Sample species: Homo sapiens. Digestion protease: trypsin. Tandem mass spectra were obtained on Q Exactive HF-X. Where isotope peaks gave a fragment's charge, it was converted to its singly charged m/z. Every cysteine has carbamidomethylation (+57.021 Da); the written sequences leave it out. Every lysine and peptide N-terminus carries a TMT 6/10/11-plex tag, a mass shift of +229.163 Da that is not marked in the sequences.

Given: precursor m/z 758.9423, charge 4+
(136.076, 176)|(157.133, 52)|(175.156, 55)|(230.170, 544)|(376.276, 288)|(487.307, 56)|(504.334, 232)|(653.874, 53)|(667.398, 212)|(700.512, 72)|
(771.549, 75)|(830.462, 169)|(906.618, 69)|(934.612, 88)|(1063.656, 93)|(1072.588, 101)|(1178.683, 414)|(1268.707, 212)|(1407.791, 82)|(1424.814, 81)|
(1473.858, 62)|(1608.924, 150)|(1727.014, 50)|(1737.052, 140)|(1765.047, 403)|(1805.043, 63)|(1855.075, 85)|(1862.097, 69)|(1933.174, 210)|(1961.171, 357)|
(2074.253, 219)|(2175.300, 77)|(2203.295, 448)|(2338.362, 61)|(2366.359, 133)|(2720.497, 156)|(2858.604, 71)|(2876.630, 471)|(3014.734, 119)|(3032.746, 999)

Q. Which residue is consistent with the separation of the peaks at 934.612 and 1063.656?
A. Gap 129.044: glutamate (E), residue mass 129.043.

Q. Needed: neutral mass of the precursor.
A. 3031.740 Da, calculated as (m/z − 1.00728) × 4.

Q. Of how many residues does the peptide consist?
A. 17 residues long.

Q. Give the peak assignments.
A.
* 376.276 = y1
* 504.334 = y2
* 667.398 = y3
* 830.462 = y4
* 1072.588 = y6
* 1268.707 = y8
* 1727.014 = y10
* 1855.075 = y11
* 700.512 = b2
* 771.549 = b3
* 934.612 = b4
* 1063.656 = b5
* 1178.683 = b6
* 653.874 = b7(2+)
* 1407.791 = b8
* 1765.047 = b9
* 1862.097 = b10
* 1961.171 = b11
* 2074.253 = b12
* 2203.295 = b13
* 2366.359 = b14
* 487.307 = y2-NH3
* 906.618 = a4
* 1737.052 = a9
* 1933.174 = a11
* 2175.300 = a13
* 2338.362 = a14
* 3032.746 = precursor
* 136.076 = immonium Y
* 230.170 = tag ion

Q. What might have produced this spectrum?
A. LKAYEDQTKPVLEYYQK
Estimated confidence: 0.99

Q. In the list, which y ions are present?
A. y1, y2, y3, y4, y6, y8, y10 and y11.

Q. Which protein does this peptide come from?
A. GTP:AMP phosphotransferase AK3, mitochondrial (AK3, Q9UIJ7), residues 173 to 189.

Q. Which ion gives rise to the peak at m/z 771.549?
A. The signal at m/z 771.549 corresponds to b3, namely the first 3 residues (LKA), charge 1+.

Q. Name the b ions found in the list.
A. b2, b3, b4, b5, b6, b7, b8, b9, b10, b11, b12, b13 and b14.